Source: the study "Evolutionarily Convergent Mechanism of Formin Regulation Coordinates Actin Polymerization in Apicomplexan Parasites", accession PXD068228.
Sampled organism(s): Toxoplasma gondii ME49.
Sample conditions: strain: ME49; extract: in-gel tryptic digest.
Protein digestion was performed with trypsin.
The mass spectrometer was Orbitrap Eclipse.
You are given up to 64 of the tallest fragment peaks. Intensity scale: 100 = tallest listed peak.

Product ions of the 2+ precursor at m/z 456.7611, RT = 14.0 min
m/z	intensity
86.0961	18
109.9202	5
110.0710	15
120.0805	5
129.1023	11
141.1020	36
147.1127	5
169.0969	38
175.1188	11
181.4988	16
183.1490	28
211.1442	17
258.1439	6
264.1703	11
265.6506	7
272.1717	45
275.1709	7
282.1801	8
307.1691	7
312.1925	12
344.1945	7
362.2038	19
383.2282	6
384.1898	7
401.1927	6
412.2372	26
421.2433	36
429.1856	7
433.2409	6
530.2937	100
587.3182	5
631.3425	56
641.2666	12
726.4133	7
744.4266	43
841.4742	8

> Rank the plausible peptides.
APLTPASQK
Estimated confidence: very high

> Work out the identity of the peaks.
mz,ion
147.1127,y1
275.1709,y2
362.2038,y3
433.2409,y4
530.2937,y5
265.6506,y5++
631.3425,y6
744.4266,y7
841.4742,y8
421.2433,y8++
169.0969,b2
282.1801,b3
383.2282,b4
129.1023,y1-H2O
258.1439,y2-NH3
344.1945,y3-H2O
307.1691,y6-H2O++
726.4133,y7-H2O
412.2372,y8-H2O++
264.1703,b3-H2O
141.1020,a2
183.1490,PL-CO internal
211.1442,PL internal
312.1925,PLT internal
384.1898,PASQ internal
86.0961,imm. L/I

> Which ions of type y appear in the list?
y1, y2, y3, y4, y5, y6, y7 and y8.

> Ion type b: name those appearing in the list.
b2, b3 and b4.